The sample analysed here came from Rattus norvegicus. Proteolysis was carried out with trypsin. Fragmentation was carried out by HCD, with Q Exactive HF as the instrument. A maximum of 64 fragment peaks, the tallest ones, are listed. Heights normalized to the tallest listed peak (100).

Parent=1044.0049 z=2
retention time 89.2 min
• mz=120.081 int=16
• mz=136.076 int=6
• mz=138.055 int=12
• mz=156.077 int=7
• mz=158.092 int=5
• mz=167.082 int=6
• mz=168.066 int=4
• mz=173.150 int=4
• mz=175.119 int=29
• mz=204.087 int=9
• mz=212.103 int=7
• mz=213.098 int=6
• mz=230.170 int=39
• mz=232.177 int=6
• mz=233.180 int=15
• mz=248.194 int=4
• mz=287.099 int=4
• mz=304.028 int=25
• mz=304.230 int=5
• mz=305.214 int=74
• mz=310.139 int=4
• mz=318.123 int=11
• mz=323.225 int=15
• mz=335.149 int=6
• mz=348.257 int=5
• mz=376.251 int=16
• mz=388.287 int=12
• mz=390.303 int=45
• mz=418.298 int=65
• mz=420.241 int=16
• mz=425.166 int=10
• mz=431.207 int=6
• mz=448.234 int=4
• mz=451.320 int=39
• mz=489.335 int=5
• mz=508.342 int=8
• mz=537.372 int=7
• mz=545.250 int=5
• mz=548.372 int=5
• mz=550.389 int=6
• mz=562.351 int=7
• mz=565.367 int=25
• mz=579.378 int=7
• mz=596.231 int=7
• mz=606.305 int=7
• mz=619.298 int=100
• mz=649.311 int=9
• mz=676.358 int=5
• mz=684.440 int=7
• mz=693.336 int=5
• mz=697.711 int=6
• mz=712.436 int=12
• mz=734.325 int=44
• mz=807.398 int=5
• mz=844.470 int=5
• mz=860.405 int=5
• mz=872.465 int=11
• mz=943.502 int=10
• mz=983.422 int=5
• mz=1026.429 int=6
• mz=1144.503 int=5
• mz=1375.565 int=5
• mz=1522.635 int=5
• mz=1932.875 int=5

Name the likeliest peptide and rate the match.
[TMTpro]-IFFC[Carbamidomethyl]ATPPDDGNLC[Carbamidomethyl]R
Probability correct: 99%

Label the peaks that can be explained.
120.081 immonium F | 158.092 y1-NH3+ | 175.119 y1+ | 287.099 internal-DGN | 305.214 whole tag | 310.139 internal-PPD | 318.123 y2-NH3+ | 335.149 y2+ | 390.303 a1+ | 418.298 b1+ | 425.166 internal-PPDD | 431.207 y3-NH3+ | 448.234 y3+ | 537.372 a2+ | 545.250 y4-NH3+ | 565.367 b2+ | 596.231 internal-PPDDGN | 619.298 y5+ | 684.440 a3+ | 712.436 b3+ | 734.325 y6+ | 844.470 a4+ | 872.465 b4+ | 943.502 b5+ | 1026.429 y9-NH3+ | 1144.503 y10+ | 1375.565 y12+ | 1522.635 y13+